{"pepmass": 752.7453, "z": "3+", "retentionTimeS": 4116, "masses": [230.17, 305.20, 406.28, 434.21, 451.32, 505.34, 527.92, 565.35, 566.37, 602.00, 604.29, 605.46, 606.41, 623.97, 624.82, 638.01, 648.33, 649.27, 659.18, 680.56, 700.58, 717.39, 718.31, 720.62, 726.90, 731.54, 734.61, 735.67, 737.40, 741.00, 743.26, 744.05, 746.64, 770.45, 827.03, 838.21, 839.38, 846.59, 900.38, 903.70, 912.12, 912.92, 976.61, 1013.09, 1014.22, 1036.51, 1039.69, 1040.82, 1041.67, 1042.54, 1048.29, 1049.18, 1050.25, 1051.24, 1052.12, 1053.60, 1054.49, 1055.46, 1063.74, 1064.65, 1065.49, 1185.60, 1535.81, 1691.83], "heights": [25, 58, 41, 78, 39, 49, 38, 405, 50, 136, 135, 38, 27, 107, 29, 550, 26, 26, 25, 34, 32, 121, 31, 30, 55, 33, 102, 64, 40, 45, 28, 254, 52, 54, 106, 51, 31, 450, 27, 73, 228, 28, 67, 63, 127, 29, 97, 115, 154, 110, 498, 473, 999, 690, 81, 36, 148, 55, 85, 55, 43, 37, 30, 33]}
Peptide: (+304.21)-EAVLSNQRPGYGDNK(+304.21) (confident, 99%)
Modifications: a TMTpro tag on the N-terminus and a TMTpro tag on K15
Monoisotopic mass: 2255.2155 Da
Mass error: -0.7 ppm
Matched intensity: 30%
Cleavages seen: 10 of 14
From protein: Homeobox protein Hox-B9 (HOXB9, P17482)
Residues the ladder does not order: N6-R8, P9-G10, G12-D13
Marked peaks: 406.28 -> a1, 451.32 -> y1, 505.34 -> b2, 527.92 -> y7++, 565.35 -> y2, 566.37 -> y2 isotope, 602.00 -> b8++, 604.29 -> b3, 605.46 -> b3 isotope, 717.39 -> b4, 718.31 -> b4 isotope, 726.90 -> y10++, 737.40 -> y4, 770.45 -> y11++, 827.03 -> y12++, 846.59 -> b13++, 900.38 -> y5, 912.12 -> y14++, 1036.51 -> y7-H2O, 1054.49 -> y7, 1055.46 -> y7 isotope, 1185.60 -> b8-NH3, 1691.83 -> b13

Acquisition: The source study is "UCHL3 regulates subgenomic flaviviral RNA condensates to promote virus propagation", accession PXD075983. The sample derives from Homo sapiens. Sample details: strain: HEK293; material: streptavidin pulldown of cell lysate; extract: biotinylated proteins (BASU proximity labelling, streptavidin enrichment); mixed conditions: ZIKV sfRNA-BoxB or control RNA motif, Zika virus or mock infection. The proteins were cleaved with trypsin. Acquisition: CID on Q Exactive HF. Low-resolution MS/MS; allow 0.5 m/z on fragment masses.